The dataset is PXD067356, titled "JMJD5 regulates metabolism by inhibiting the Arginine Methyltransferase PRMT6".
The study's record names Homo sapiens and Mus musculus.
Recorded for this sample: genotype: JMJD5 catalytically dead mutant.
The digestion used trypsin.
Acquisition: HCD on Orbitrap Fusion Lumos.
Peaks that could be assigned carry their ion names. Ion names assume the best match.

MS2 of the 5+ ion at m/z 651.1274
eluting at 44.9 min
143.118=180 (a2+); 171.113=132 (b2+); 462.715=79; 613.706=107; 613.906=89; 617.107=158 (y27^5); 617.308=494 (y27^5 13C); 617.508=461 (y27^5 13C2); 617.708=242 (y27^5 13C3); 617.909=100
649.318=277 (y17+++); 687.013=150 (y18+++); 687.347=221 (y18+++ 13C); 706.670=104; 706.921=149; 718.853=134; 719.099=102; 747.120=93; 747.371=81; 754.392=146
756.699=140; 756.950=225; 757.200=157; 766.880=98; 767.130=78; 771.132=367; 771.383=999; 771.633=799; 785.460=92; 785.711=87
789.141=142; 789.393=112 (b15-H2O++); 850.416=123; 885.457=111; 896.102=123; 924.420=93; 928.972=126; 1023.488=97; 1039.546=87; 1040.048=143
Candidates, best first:
- VAPLWHSSSEVISMADRTLETESHGLDRK (0.60)
Neutral mass: 3250.601 Da